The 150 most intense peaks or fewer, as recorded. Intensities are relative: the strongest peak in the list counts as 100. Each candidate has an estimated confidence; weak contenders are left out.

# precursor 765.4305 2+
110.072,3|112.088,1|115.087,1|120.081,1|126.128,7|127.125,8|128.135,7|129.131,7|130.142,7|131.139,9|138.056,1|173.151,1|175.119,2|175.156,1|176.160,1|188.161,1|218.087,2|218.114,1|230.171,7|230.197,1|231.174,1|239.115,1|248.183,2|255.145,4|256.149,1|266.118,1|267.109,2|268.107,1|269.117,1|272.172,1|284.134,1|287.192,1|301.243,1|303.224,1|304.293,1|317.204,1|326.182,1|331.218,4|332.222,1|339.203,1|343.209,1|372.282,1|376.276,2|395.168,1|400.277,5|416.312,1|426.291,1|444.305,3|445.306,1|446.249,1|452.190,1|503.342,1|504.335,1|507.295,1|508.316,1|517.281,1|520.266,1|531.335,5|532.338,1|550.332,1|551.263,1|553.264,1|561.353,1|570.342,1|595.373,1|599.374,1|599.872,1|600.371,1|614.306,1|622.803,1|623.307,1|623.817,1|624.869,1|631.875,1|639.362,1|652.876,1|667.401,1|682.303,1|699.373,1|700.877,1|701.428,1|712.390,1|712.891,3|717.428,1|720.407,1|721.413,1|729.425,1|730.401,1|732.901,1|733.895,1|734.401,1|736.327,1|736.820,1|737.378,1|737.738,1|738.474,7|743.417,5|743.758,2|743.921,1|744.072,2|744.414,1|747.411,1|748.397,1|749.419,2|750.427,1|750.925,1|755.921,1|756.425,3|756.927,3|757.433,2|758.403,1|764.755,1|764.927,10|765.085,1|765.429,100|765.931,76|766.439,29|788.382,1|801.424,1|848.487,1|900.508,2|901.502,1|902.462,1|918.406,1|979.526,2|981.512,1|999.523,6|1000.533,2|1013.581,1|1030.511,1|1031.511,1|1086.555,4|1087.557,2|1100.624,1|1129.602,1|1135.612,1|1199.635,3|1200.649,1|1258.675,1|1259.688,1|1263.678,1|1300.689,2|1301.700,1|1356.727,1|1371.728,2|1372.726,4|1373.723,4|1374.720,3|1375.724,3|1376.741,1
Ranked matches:
  (tmt)-TLSPTGNISSAPR (99%)
Modified residues: a TMT 6/10/11-plex tag on the N-terminus
Mass error: +3.4 ppm
Explained intensity: 72%
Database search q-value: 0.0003
Protein match: Sad1 and UNC84 domain containing 1 (Sun1, A0A8I6A5F2)
Explained peaks: 175.12 (y1), 272.17 (y2), 343.21 (y3), 517.28 (y5), 801.42 (y8), 902.46 (y9), 999.52 (y10), 1086.56 (y11), 1199.64 (y12), 331.22 (b1), 444.31 (b2), 531.34 (b3), 729.43 (b5), 900.51 (b7), 1013.58 (b8), 1100.62 (b9), 1258.68 (b11), 255.15 (y2-NH3), 326.18 (y3-NH3), 981.51 (y10-H2O), 426.29 (b2-H2O), 303.22 (a1), 416.31 (a2), 503.34 (a3), 756.43 (precursor-H2O++), 765.43 (precursor++), 112.09 (imm R-NH3), 230.17 (whole tag), 126.13 (tag reporter), 127.13 (tag reporter), 128.14 (tag reporter), 129.13 (tag reporter), 130.14 (tag reporter), 131.14 (tag reporter), 231.17 (whole tag 13C), 256.15 (y2-NH3 13C), 332.22 (b1 13C), 445.31 (b2 13C), 532.34 (b3 13C), 756.93 (precursor-H2O++ 13C), 757.43 (precursor-H2O++ 13C2), 765.93 (precursor++ 13C), 766.44 (precursor++ 13C2), 1000.53 (y10 13C), 1087.56 (y11 13C), 1200.65 (y12 13C), 1259.69 (b11 13C)

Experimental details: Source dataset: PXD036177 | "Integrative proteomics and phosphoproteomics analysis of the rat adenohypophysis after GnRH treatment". The sample comes from Rattus norvegicus. Sample conditions: material: adenohypophysis; multiplexed conditions: negative control and GnRH (gonadorelin) treated. The proteins were cleaved with trypsin. The instrument in this experiment was Q Exactive HF; ions were fragmented by HCD.